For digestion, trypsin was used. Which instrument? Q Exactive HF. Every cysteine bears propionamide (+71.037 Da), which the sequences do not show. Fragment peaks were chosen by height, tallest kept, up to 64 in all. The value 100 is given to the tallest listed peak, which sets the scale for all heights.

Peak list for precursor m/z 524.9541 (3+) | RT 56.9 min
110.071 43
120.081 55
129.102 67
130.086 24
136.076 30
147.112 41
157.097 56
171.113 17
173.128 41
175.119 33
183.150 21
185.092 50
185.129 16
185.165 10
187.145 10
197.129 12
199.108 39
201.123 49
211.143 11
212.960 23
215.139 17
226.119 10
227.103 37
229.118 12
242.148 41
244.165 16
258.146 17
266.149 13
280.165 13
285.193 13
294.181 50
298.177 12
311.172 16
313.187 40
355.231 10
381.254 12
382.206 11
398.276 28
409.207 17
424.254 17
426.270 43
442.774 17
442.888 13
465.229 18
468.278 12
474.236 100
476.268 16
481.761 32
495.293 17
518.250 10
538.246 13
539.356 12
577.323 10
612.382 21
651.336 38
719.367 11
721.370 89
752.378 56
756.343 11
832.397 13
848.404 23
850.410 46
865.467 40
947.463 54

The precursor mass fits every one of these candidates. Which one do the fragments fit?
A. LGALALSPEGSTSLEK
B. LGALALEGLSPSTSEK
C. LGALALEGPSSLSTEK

(A)
b and y ions matched to peaks: 12 for A, 6 for B and 7 for C.

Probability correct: 0.99
Peak assignments: 129.102 -> y1-H2O, 130.086 -> y1-NH3, 147.112 -> y1, 171.113 -> b2, 242.148 -> b3, 258.146 -> y2-H2O, 280.165 -> internal LSP-H2O, 298.177 -> internal LSP, 313.187 -> internal GALA, 355.231 -> b4, 398.276 -> a5, 426.270 -> b5, 465.229 -> y9-H2O²⁺, 474.236 -> y9²⁺, 476.268 -> y4, 539.356 -> b6, 577.323 -> y5, 721.370 -> y7, 832.397 -> y8-H2O, 850.410 -> y8, 947.463 -> y9